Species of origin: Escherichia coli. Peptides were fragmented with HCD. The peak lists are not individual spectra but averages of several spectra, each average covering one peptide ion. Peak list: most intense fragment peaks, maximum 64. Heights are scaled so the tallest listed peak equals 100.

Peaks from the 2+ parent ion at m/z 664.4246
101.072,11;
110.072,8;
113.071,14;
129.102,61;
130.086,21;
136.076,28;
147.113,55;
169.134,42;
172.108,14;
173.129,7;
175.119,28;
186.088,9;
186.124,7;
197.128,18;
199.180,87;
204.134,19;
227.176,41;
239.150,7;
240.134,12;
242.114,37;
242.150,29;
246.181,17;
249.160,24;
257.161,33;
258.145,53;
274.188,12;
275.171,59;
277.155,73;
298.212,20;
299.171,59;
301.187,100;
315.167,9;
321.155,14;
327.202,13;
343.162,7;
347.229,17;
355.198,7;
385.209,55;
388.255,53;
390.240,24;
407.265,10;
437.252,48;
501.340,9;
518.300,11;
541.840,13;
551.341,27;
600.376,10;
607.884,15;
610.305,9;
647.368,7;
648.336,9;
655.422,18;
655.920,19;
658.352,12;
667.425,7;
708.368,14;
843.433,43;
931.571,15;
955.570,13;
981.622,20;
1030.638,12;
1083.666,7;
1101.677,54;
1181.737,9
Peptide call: LIAVNRVSKTVK
Chance of being right: 0.99
Alternatives: n/a
Formula: C59H110N18O16 | Monoisotopic mass: 1326.8347 Da | Source protein: Small ribosomal subunit protein uS5 (rpsE, P0A7W1) | Protein positions: 15-26 | Protein's organism: Escherichia coli
Annotated peaks: 129.102 is y1-H2O+; 130.086 is y1-NH3+; 147.113 is y1+; 199.180 is a2+; 227.176 is b2+; 246.181 is y2+; 298.212 is b3+; 347.229 is y3+; 541.840 is b10++; 551.341 is y10++; 607.884 is y11++; 655.422 is parent-H2O++; 655.920 is parent-H2O++ isotope; 667.425 is b6+; 931.571 is y8+; 981.622 is b9+; 1030.638 is y9+; 1083.666 is y10-H2O+; 1101.677 is y10+; 1181.737 is b11+